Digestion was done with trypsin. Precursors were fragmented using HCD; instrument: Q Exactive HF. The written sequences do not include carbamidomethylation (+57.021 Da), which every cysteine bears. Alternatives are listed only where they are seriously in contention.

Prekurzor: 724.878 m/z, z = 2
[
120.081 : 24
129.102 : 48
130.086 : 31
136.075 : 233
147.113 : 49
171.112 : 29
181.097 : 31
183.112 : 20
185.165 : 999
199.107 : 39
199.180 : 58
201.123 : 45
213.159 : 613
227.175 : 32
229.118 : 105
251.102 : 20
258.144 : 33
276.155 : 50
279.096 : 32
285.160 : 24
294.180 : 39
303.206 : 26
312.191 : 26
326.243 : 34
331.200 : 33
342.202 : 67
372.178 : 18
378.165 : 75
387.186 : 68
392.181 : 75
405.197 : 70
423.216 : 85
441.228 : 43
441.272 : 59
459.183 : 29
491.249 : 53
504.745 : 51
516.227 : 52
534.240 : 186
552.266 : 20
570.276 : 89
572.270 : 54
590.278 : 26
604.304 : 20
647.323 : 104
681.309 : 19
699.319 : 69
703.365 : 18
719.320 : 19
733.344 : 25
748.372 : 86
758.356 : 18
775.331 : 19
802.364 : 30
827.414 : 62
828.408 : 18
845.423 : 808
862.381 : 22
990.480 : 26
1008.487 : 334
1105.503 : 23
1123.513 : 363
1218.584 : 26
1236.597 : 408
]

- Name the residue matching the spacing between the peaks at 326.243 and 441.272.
  The difference is 115.029, which corresponds to aspartate (D), residue mass 115.027.

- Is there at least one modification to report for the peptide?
  Nope.

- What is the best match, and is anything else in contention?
  VIIDYPTIEEEK
Assignment confidence: near certain

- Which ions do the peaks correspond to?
  147.113 y1 | 276.155 y2 | 405.197 y3 | 534.240 y4 | 647.323 y5 | 748.372 y6 | 845.423 y7 | 423.216 y7(2+) | 1008.487 y8 | 504.745 y8(2+) | 1123.513 y9 | 1236.597 y10 | 213.159 b2 | 326.243 b3 | 441.272 b4 | 129.102 y1-H2O | 130.086 y1-NH3 | 258.144 y2-H2O | 387.186 y3-H2O | 516.227 y4-H2O | 827.414 y7-H2O | 990.480 y8-H2O | 1105.503 y9-H2O | 1218.584 y10-H2O | 185.165 a2 | 171.112 internal PT-CO | 181.097 internal PT-H2O | 199.107 internal PT | 199.180 internal II-CO | 201.123 internal ID-CO | 227.175 internal II | 229.118 internal ID | 251.102 internal DY-CO | 279.096 internal DY | 294.180 internal PTI-H2O | 312.191 internal PTI | 342.202 internal IID | 372.178 internal IEE | 392.181 internal IDY | 570.276 internal PTIEE | 699.319 internal PTIEEE | 136.075 immonium Y

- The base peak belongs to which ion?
  m/z 185.165 = a2; the first 2 residues (VI), charge 1+, minus CO.